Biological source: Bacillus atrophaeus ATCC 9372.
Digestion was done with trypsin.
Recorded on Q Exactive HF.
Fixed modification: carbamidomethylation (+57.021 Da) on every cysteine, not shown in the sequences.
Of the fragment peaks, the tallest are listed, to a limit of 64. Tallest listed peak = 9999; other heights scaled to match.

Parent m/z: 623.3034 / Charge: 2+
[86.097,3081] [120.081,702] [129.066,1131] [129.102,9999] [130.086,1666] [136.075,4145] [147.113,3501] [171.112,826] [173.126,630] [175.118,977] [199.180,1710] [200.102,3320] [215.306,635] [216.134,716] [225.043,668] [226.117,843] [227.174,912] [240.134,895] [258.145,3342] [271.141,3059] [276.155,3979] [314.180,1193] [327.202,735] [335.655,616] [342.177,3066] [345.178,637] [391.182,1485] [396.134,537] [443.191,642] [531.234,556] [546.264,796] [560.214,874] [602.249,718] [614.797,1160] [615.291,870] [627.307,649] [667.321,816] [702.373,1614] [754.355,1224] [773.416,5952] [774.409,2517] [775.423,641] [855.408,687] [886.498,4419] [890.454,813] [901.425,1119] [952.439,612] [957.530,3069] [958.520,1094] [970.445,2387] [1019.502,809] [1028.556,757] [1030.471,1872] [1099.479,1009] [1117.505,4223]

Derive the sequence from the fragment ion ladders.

Precursor record: m/z 623.3034 | charge 2+ | neutral mass 1244.592 Da.

y series, read from the C-terminus, beginning at water plus a proton (19.018):
y1 147.113: +128.095 = K
y2 276.155: +129.042 = E
y3 391.182: +115.027 = D
y5 667.321: +276.139 = a mass that would fit L/I + Y
y6 754.355: +87.034 = S
y7 901.425: +147.070 = F
y8 1030.471: +129.046 = E
y9 1117.505: +87.034 = S
MH+ minus the last y ion: 128.09 = K

With a proton (1.007) as the starting point, the b ladder from the N-terminus reads:
b2 216.134: +215.127 = a mass that would fit K + S
b3 345.178: +129.044 = E
b 855.408: +510.230 = a gap, left open
b 970.445: +115.037 = D
b 1099.479: +129.034 = E
Mass difference, last b ion to MH+ minus H2O: 128.11 = K

From these steps alone: KSEFS{276.139}DEK.

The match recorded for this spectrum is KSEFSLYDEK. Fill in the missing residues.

- LY: calculated 276.147, observed 276.139
Total: 1244.592 Da calculated, 1244.592 Da from the precursor.

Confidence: firm, 99%
Annotated peaks:
m/z 129.102: y1-H2O
m/z 1117.505: y9
m/z 136.075: imm(Y)
m/z 276.155: y2
m/z 147.113: y1
m/z 258.145: y2-H2O
m/z 86.097: imm(L/I)
m/z 970.445: b8
m/z 1030.471: y8
m/z 130.086: y1-NH3
m/z 391.182: y3
m/z 754.355: y6
m/z 614.797: prec-NH3²⁺
m/z 901.425: y7
m/z 1099.479: b9
m/z 667.321: y5
m/z 216.134: b2
m/z 120.081: imm(F)
m/z 855.408: b7
m/z 345.178: b3
m/z 952.439: b8-H2O